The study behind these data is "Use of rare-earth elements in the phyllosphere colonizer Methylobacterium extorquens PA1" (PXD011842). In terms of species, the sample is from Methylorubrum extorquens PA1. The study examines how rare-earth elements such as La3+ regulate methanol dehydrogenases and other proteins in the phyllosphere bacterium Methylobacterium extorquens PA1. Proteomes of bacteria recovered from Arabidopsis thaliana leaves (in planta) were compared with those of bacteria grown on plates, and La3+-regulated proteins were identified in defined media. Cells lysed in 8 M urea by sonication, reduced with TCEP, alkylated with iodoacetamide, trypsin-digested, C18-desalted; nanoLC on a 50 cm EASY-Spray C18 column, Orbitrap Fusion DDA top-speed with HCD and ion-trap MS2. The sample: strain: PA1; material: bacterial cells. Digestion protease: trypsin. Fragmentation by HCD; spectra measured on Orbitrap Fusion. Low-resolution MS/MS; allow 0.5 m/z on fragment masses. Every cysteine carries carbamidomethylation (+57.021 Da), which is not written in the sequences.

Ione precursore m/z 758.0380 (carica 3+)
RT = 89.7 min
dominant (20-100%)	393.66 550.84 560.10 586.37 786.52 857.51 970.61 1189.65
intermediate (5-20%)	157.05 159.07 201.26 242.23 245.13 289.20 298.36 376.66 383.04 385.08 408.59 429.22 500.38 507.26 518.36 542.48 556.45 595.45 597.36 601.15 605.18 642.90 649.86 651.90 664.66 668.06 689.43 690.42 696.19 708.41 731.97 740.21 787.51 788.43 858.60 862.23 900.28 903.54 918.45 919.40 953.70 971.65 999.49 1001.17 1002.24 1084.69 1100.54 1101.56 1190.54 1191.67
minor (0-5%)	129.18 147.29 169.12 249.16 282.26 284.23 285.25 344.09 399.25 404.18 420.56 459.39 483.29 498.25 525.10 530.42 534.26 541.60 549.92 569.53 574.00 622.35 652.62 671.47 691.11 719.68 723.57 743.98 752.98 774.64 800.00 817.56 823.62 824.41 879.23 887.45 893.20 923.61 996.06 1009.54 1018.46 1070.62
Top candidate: SPEWN(deam)SDTVTAILAPEGVDAAK
How sure: 0.90
Error: +0.7 ppm; Matched intensity: 48%; Cleavages seen: 10 of 21; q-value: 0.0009; Observed mass: 2271.092 Da
Assigned peaks:
y1-H2O: 129.18
y1: 147.29
y2-NH3: 201.26
y3: 289.20
y8^2: 393.66
b4: 500.38
b10^2: 560.10
b11-H2O^2: 586.37
b11^2: 595.45
b5-H2O: 597.36
b12^2: 651.90
y7-H2O: 671.47
y7: 689.43
b14^2: 743.98
y8: 786.52
y8+i: 787.51
y9: 857.51
y9+i: 858.60
b8: 918.45
b8+i: 919.40
y10: 970.61
y10+i: 971.65
b9-H2O: 999.49
b10-H2O: 1100.54
b11: 1189.65
b11+i: 1190.54